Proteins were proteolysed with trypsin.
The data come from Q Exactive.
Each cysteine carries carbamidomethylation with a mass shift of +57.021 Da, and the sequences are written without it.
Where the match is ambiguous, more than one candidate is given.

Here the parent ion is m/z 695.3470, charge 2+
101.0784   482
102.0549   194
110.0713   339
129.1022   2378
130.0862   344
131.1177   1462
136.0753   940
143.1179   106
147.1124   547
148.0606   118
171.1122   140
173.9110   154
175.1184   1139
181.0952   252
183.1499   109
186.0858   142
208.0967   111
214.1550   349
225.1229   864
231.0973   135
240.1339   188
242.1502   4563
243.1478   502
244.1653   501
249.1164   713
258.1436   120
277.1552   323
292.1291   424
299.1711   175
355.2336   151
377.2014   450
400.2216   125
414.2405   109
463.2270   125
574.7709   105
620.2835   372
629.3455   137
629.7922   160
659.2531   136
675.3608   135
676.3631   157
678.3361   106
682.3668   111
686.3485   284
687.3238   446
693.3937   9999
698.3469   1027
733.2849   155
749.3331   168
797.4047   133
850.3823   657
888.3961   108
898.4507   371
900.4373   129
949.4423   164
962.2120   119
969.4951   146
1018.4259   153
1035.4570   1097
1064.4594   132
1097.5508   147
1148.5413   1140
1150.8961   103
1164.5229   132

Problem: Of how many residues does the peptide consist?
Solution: Number of residues: 12.

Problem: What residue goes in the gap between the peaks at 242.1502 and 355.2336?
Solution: Gap: 113.0834 | Match: leucine or isoleucine (L/I) | Residue mass: 113.0841

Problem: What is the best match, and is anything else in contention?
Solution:
* LQIGQTENEKTE (confidence 0.99)

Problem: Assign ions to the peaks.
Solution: 148.0606 is y1, 377.2014 is y3, 620.2835 is y5, 749.3331 is y6, 850.3823 is y7, 1035.4570 is y9, 1148.5413 is y10, 574.7709 is y10 2+, 242.1502 is b2, 355.2336 is b3, 231.0973 is y2-H2O, 1018.4259 is y9-NH3, 629.7922 is y11-H2O 2+, 225.1229 is b2-NH3, 214.1550 is a2, 686.3485 is parent-H2O 2+, 299.1711 is internal-QIG, 400.2216 is internal-IGQT, 102.0549 is imm(E)

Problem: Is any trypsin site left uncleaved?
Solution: Count: 1. Location: after K10.

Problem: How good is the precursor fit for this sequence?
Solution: Referenced to the computed m/z of 695.3464, the error is +0.8 ppm.

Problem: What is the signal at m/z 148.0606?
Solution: m/z 148.0606: y1, the last residue (E), charge 1+.

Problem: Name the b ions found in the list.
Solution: b2 and b3.